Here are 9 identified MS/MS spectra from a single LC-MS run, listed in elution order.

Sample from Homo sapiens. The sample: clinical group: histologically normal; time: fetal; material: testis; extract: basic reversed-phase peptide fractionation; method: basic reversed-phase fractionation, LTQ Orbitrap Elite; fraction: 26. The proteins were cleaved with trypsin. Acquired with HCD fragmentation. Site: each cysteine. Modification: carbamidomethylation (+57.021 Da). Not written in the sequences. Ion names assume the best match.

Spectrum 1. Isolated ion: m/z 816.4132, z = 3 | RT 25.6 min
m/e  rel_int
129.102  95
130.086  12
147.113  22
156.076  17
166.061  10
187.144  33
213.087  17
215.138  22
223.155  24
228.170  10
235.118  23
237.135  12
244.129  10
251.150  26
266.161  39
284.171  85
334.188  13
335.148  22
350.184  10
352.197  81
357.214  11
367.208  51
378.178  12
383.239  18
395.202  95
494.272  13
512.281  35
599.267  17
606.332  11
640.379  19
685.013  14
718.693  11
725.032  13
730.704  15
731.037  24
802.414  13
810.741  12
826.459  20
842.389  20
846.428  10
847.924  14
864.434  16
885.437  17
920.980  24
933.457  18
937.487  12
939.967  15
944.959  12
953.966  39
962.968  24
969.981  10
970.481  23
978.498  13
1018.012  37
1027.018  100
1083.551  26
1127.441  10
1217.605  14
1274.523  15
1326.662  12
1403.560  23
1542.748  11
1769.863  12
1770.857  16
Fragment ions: 147.113 = y1 +K; 284.171 = y2 +H; 383.239 = y3 +V; 512.281 = y4 +E; 640.379 = y5 +K; 826.459 = y6 +W; 1083.551 = y8 +EQ; 606.332 = y9++ +K; 1326.662 = y10 +D; 864.434 = y14++; 920.980 = y15++ +L; 978.498 = y16++ +D; 1027.018 = y17++ +P; 685.013 = y17+++; 730.704 = y18+++ +H; 395.202 = b3 +(carb)-TLH; 129.102 = y1-H2O; 130.086 = y1-NH3; 266.161 = y2-H2O; 494.272 = y4-H2O; 937.487 = y7-NH3; 969.981 = y16-NH3++; 1018.012 = y17-H2O++; 367.208 = a3; 810.741 = prec-NH3+++; 213.087 = internal-PD; 223.155 = internal-LH-CO; 235.118 = internal-HP; 237.135 = internal-VH; 244.129 = internal-DK; 251.150 = internal-LH; 357.214 = internal-KEV; 599.267 = internal-PDLGTD; 731.037 = y18+++ M+1; 970.481 = y16-NH3++ M+1
Candidates:
  (carb)-TLHPDLGTDKDKEQWKEVHK, 99%

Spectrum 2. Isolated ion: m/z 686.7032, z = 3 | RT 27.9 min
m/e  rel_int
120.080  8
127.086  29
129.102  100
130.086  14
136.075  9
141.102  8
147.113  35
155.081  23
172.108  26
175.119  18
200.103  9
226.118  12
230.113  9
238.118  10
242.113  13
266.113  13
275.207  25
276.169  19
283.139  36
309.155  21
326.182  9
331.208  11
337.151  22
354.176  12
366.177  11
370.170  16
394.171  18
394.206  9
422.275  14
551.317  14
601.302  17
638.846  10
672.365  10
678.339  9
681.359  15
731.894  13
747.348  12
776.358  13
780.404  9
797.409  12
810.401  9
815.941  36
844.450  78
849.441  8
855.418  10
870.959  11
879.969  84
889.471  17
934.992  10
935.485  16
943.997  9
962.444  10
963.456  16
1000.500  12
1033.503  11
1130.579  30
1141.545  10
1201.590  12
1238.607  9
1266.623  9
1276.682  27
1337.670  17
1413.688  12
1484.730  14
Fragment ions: 147.113 = y1 +K; 275.207 = y2 +K; 422.275 = y3 +F; 551.317 = y4 +E; 1276.682 = y10; 638.846 = y10++; 731.894 = y12++ +SV; 815.941 = y14++ +PA; 844.450 = y15++ +G; 879.969 = y16++ +A; 943.997 = y17++ +Q; 172.108 = b1 +(carb)-K; 129.102 = y1-H2O; 130.086 = y1-NH3; 870.959 = y16-H2O++; 934.992 = y17-H2O++; 935.485 = y17-NH3++; 283.139 = b2-NH3; 354.176 = b3-NH3; 681.359 = b13-NH3++; 810.401 = b15-NH3++; 127.086 = internal-GP-CO; 155.081 = internal-GP; 200.103 = internal-QA; 226.118 = internal-AGP; 276.169 = internal-FK; 120.080 = F immonium
Candidates:
  (carb)-KQAGPASVPLRTEEEFKK, 99%

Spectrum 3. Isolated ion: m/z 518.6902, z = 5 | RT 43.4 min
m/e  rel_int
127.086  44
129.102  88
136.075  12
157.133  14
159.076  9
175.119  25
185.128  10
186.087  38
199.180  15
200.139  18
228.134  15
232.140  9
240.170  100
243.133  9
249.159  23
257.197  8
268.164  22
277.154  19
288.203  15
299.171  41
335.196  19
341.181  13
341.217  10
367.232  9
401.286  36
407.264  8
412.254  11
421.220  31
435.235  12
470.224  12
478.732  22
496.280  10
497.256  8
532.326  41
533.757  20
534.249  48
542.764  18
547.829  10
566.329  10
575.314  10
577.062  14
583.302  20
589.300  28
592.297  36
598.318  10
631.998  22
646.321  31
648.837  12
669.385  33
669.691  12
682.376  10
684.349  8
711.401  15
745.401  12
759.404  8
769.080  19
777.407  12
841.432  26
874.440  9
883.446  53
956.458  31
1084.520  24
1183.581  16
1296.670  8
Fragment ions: 175.119 = y1 +R; 288.203 = y2 +I; 401.286 = y3 +I; 532.326 = y4 +M; 669.385 = y5 +H; 335.196 = y5++; 841.432 = y7 +GD; 421.220 = y7++; 956.458 = y8 +D; 478.732 = y8++; 1084.520 = y9 +Q; 542.764 = y9++; 1183.581 = y10 +V; 592.297 = y10++; 1296.670 = y11 +I; 648.837 = y11++; 777.407 = y13++ +KE; 883.446 = y15++ +PD; 589.300 = y15+++; 631.998 = y16+++ +K; 669.691 = y17+++ +L; 745.401 = y19+++ +NL; 769.080 = y20+++ +A; 470.224 = y8-NH3++; 533.757 = y9-H2O++; 534.249 = y9-NH3++; 874.440 = y15-H2O++; 268.164 = b2-NH3; 566.329 = b5-NH3; 257.197 = a2; 157.133 = internal-IA-CO; 185.128 = internal-IA; 186.087 = internal-AN; 200.139 = internal-NL-CO; 228.134 = internal-NL; 243.133 = internal-EI; 299.171 = internal-IAN; 341.181 = internal-KPD; 341.217 = internal-NLL; 412.254 = internal-IANL; 682.376 = internal-PDKEIV
Candidates:
  (carb)-KIANLLKPDKEIVQDGDHMIIR, 99%

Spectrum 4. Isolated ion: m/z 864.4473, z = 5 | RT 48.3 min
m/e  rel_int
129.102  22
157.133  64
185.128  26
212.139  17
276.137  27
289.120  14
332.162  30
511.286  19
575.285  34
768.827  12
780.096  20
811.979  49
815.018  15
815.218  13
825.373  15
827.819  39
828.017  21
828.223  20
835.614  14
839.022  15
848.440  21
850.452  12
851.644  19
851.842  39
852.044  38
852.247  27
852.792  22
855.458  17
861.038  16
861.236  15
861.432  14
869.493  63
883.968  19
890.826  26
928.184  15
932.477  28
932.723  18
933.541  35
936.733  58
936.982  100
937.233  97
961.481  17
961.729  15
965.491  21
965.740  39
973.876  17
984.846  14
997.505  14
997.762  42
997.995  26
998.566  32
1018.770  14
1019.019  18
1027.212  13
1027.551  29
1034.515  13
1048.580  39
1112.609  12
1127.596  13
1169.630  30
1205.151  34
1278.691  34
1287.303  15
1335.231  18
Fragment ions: 1127.596 = y9; 811.979 = y13++; 869.493 = y14++ +D; 933.541 = y15++ +K; 1048.580 = y17++ +TE; 1112.609 = y18++ +Q; 1169.630 = y19++ +N; 780.096 = y19+++; 1205.151 = y20++ +A; 1278.691 = y21++ +F; 852.792 = y21+++; 1335.231 = y22++ +L; 928.184 = y23+++ +L; 973.876 = y24+++ +H; 1027.212 = y25+++ +C; 185.128 = b2 +AI; 332.162 = b3 +M(ox); 575.285 = b5 +KD; 768.827 = b13++; 825.373 = b14++ +L; 129.102 = y1-H2O; 511.286 = b5-CH4SO; 157.133 = a2; 851.644 = prec-CH4SO^5; 861.038 = prec-NH3^5; 851.842 = prec-CH4SO^5 M+1; 852.044 = prec-CH4SO^5 M+2; 852.247 = prec-CH4SO^5 M+3; 861.236 = prec-NH3^5 M+1; 861.432 = prec-NH3^5 M+2; 1027.551 = y25+++ M+1
Candidates:
  AIM(ox)KDPDDHTVCHLLFANQTEKDILLRPELEELRNK, 90%

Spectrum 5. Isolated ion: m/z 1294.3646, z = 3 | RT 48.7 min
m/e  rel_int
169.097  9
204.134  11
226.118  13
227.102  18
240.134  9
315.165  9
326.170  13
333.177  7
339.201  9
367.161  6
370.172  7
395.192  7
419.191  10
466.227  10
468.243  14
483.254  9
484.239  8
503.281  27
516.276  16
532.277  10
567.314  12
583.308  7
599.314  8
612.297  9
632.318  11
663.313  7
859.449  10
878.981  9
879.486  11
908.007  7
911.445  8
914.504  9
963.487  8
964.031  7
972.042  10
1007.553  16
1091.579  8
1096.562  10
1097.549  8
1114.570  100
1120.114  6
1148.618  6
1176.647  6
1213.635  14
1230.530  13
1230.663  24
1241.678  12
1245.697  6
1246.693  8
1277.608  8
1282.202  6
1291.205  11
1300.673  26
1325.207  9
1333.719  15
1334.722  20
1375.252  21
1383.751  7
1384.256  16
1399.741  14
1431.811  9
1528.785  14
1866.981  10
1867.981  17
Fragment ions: 204.134 = y2 +GK; 333.177 = y3 +E; 503.281 = y5 +GL; 632.318 = y6 +E; 859.449 = y8 +NI; 1114.570 = y11 +PSA; 1213.635 = y12 +V; 1300.673 = y13 +S; 1399.741 = y14 +V; 1528.785 = y15 +E; 1866.981 = y18 +PQL; 484.239 = b5; 583.308 = b6 +V; 963.487 = b10; 1091.579 = b11 +K; 1333.719 = b14 +GGK; 908.007 = b19++; 972.042 = b20++ +Q; 1007.553 = b21++ +A; 1120.114 = b23++ +PQ; 1176.647 = b24++ +L; 1383.751 = b28++; 315.165 = y3-H2O; 1096.562 = y11-H2O; 1097.549 = y11-NH3; 169.097 = b2-H2O; 240.134 = b3-H2O; 466.227 = b5-H2O; 1282.202 = b26-NH3++; 1325.207 = b27-H2O++; 1375.252 = b28-NH3++; 226.118 = internal-PQ; 227.102 = internal-PE; 326.170 = internal-PEV; 339.201 = internal-PQL; 370.172 = internal-PSAN; 468.243 = internal-PQLE; 483.254 = internal-PSANI; 567.314 = internal-PQLEV; 612.297 = internal-PSANIE; 1334.722 = b14 M+1; 1384.256 = b28++ M+1; 1867.981 = y18 M+1
Candidates:
  VSAPEVSVGHKGGKPGLTIQAPQLEVSVPSANIEGLEGK picked at isotope +1, 85%
  VSAPEVSVGHKGGKPGLTIQAPQ(deam)LEVSVPSANIEGLEGK, 5%

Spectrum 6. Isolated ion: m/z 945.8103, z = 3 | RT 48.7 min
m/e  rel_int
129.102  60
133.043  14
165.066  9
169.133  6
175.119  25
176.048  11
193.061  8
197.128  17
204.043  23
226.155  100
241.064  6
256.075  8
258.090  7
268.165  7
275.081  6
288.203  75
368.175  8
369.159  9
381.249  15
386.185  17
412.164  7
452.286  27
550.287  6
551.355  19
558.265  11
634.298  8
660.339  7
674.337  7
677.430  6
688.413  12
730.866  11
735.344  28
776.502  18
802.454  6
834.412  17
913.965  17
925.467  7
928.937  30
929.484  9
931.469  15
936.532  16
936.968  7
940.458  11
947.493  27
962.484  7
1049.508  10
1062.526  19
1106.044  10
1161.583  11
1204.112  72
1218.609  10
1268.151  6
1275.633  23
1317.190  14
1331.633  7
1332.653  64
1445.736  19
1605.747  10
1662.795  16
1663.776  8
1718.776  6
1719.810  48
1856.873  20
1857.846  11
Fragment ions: 175.119 = y1 +R; 288.203 = y2 +I; 634.298 = y5 +ACD; 735.344 = y6 +T; 368.175 = y6++; 834.412 = y7 +V; 947.493 = y8 +L; 1062.526 = y9 +D; 1161.583 = y10 +V; 1218.609 = y11 +G; 1275.633 = y12 +G; 1332.653 = y13 +G; 1445.736 = y14 +I; 1662.795 = y16 +GC; 1719.810 = y17 +G; 1856.873 = y18 +H; 928.937 = y18++; 1049.508 = y21++ +AAV; 1106.044 = y22++ +I; 1204.112 = y24++ +PV; 1268.151 = y25++ +K; 204.043 = b1 +(carb)-C; 929.484 = y8-H2O; 412.164 = b3-NH3; 550.287 = b10-NH3++; 176.048 = a1; 169.133 = internal-PV-CO; 197.128 = internal-PV; 226.155 = internal-PK; 275.081 = internal-GGC; 381.249 = internal-PVIA; 452.286 = internal-PVIAA; 551.355 = internal-PVIAAV; 133.043 = C(cam) immonium
Candidates:
  (carb)-CPKPVIAAVHGGCIGGGVDLVTACDIR, 98%

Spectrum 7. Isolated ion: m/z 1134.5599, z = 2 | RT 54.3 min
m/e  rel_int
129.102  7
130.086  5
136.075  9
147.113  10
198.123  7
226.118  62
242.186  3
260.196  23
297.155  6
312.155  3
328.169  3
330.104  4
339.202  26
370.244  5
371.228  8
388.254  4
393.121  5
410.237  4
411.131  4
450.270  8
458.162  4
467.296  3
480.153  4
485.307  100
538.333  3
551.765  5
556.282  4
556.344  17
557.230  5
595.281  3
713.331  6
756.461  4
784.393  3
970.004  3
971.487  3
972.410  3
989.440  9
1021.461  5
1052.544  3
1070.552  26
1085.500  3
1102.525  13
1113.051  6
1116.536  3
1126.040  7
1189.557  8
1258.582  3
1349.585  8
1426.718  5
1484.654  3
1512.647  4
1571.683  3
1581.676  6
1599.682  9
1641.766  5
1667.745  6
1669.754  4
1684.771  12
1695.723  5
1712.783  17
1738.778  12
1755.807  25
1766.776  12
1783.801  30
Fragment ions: 147.113 = y1 +K; 260.196 = y2 +I; 388.254 = y3 +Q; 485.307 = y4 +P; 556.344 = y5 +A; 756.461 = y7 +SL; 970.004 = y16++; 330.104 = b3 +(carb)-GND; 458.162 = b4 +Q; 557.230 = b5 +V; 713.331 = b6 +R; 989.440 = b8 +FE; 1102.525 = b9 +L; 551.765 = b9++; 1189.557 = b10 +S; 595.281 = b10++; 1349.585 = b11 +C; 1512.647 = b12 +Y; 1599.682 = b13 +S; 1783.801 = b15 +LA; 129.102 = y1-H2O; 130.086 = y1-NH3; 242.186 = y2-H2O; 370.244 = y3-H2O; 371.228 = y3-NH3; 467.296 = y4-H2O; 972.410 = b8-NH3; 1085.500 = b9-NH3; 1581.676 = b13-H2O; 1766.776 = b15-NH3; 1484.654 = a12; 1571.683 = a13; 1755.807 = a15; 1126.040 = prec-NH3++; 198.123 = internal-PQ-CO; 226.118 = internal-PQ; 297.155 = internal-APQ; 339.202 = internal-PQI; 393.121 = internal-SCY-H2O; 410.237 = internal-LAPQ; 411.131 = internal-SCY; 136.075 = Y immonium
Candidates:
  (carb)-GNDQVRFELSCYSLAPQIK, 99%

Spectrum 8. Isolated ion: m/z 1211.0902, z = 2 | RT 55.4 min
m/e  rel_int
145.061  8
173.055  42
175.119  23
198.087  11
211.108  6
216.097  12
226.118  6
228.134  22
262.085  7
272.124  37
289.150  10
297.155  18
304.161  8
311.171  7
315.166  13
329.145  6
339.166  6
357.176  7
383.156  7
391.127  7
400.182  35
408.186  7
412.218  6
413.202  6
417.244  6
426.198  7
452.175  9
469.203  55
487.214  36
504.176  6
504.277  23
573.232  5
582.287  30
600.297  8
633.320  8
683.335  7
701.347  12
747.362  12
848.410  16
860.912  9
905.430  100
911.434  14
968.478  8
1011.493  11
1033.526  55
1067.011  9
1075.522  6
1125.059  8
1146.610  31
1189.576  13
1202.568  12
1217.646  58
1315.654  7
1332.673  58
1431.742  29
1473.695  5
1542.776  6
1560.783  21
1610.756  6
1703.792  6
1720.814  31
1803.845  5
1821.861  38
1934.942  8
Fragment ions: 175.119 = y1 +R; 304.161 = y2 +E; 417.244 = y3 +L; 504.277 = y4 +S; 633.320 = y5 +E; 747.362 = y6 +N; 848.410 = y7 +T; 905.430 = y8 +G; 1033.526 = y9 +K; 1146.610 = y10 +L; 1217.646 = y11 +A; 1332.673 = y12 +D; 1431.742 = y13 +V; 1560.783 = y14 +E; 1720.814 = y15 +C; 860.912 = y15++; 1821.861 = y16 +T; 911.434 = y16++; 1934.942 = y17 +L; 1011.493 = y18++ +S; 1075.522 = y19++ +Q; 1125.059 = y20++ +V; 173.055 = b1 +(carb)-Q(deam); 272.124 = b2 +V; 400.182 = b3 +Q; 487.214 = b4 +S; 600.297 = b5 +L; 701.347 = b6 +T; 1315.654 = y12-NH3; 1542.776 = y14-H2O; 1703.792 = y15-NH3; 1803.845 = y16-H2O; 1067.011 = y19-NH3++; 383.156 = b3-NH3; 469.203 = b4-H2O; 582.287 = b5-H2O; 683.335 = b6-H2O; 145.061 = a1; 1202.568 = prec-NH3++; 198.087 = internal-QS-H2O; 216.097 = internal-QS; 228.134 = internal-VQ; 262.085 = internal-TC; 297.155 = internal-VQS-H2O; 315.166 = internal-VQS; 391.127 = internal-TCE; 504.176 = internal-CEVD
Candidates:
  (carb)-Q(deam)VQSLTCEVDALKGTNESLER, 99%

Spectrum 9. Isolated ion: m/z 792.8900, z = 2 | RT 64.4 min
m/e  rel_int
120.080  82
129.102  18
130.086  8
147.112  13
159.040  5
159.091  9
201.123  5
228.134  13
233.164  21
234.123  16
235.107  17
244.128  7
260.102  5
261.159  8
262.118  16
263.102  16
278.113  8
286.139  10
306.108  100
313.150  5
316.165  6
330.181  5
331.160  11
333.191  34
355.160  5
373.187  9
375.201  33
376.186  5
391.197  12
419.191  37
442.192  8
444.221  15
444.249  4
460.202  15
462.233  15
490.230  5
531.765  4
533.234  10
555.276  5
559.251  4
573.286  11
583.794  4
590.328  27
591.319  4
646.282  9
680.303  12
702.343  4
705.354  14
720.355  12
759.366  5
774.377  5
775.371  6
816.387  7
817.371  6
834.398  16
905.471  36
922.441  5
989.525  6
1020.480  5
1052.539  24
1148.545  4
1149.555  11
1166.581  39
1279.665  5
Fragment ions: 147.112 = y1 +K; 333.191 = y2 +W; 462.233 = y3 +E; 590.328 = y4 +K; 705.354 = y5 +D; 905.471 = y7 +IS; 1052.539 = y8 +F; 1166.581 = y9 +N; 583.794 = y9++; 1279.665 = y10 +I; 159.040 = b1 +(carb)-D; 306.108 = b2 +F; 419.191 = b3 +I; 533.234 = b4 +N; 680.303 = b5 +F; 129.102 = y1-H2O; 130.086 = y1-NH3; 316.165 = y2-NH3; 444.221 = y3-H2O; 774.377 = y6-H2O; 1149.555 = y9-NH3; 775.371 = b6-H2O; 278.113 = a2; 391.197 = a3; 201.123 = internal-IS; 228.134 = internal-IN; 233.164 = internal-FI-CO; 234.123 = internal-NF-CO; 244.128 = internal-DK; 261.159 = internal-FI; 262.118 = internal-NF; 313.150 = internal-SDK-H2O; 331.160 = internal-SDK; 375.201 = internal-FIN; 460.202 = internal-SDKE; 559.251 = internal-DKEW; 120.080 = F immonium; 159.091 = W immonium
Candidates:
  (carb)-DFINFISDKEWK, 99%